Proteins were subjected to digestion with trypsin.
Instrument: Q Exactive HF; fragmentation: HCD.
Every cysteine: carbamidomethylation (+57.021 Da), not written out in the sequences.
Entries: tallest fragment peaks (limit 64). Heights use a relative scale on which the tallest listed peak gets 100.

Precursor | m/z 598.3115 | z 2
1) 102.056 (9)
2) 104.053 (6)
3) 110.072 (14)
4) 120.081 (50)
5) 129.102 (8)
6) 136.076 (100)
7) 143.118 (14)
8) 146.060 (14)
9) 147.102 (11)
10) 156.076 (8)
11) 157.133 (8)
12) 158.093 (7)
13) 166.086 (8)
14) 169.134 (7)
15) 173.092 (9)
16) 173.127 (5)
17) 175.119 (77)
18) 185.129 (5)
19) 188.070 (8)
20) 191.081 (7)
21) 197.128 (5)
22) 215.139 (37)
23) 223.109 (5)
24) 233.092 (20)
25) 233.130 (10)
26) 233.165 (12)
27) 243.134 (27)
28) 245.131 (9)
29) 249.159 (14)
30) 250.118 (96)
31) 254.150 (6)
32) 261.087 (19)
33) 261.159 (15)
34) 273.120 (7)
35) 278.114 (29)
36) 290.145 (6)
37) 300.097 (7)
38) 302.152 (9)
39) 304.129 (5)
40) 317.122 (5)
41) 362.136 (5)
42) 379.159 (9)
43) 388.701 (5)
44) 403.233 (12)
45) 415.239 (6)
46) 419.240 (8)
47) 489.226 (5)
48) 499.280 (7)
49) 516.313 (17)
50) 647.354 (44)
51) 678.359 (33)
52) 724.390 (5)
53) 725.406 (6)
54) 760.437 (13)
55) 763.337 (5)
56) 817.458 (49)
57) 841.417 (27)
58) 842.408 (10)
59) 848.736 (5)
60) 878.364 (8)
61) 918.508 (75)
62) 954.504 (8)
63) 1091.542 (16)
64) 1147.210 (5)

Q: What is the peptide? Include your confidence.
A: NYTGIMLIDR
Match probability: 99%

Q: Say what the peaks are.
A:
- immonium M, 104.053
- immonium Y, 136.076
- y1-NH3, 158.093
- y1, 175.119
- int(IM), 245.131
- a2, 250.118
- b2-NH3, 261.087
- y2-NH3, 273.120
- b2, 278.114
- y2, 290.145
- int(GIM), 302.152
- b3-NH3, 362.136
- b3, 379.159
- y3, 403.233
- int(GIML), 415.239
- y4, 516.313
- y5, 647.354
- y6, 760.437
- y7, 817.458
- y8, 918.508